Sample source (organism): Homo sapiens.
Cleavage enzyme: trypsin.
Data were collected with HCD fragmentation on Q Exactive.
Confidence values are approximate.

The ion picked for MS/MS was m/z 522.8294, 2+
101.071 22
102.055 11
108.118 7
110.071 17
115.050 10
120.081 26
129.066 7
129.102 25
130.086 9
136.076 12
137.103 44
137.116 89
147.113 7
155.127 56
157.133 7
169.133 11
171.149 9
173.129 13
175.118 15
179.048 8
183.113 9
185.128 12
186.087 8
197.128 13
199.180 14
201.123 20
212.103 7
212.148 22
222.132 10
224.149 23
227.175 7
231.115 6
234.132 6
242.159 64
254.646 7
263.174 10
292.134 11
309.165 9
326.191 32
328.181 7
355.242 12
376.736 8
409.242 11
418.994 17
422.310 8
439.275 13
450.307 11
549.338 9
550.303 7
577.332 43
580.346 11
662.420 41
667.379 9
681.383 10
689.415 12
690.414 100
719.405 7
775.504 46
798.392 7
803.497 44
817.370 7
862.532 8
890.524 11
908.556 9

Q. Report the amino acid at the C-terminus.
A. K = lysine.

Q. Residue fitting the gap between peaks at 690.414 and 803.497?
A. Taking the difference yields 113.083, in agreement with leucine or isoleucine (L/I), residue mass 113.084.

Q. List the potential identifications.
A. IR(+10)EPALLSK(+8) [0.99]

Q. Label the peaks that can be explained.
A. imm(E) at 102.055 | y1-H2O+ at 137.116 | y1+ at 155.127 | y2-H2O+ at 224.149 | y2+ at 242.159 | b2-NH3+ at 263.174 | y3+ at 355.242 | b3+ at 409.242 | a5+ at 549.338 | b5+ at 577.332 | a6+ at 662.420 | b6+ at 690.414 | a7+ at 775.504 | b7+ at 803.497 | a8+ at 862.532 | b8+ at 890.524

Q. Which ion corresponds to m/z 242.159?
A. The identity of the m/z 242.159 peak is y2+: the last 2 residues (SK), charge 1+.

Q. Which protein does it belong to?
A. Helicase-like transcription factor (HLTF, Q14527), residues 515 to 523.

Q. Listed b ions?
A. b3, b5, b6, b7 and b8.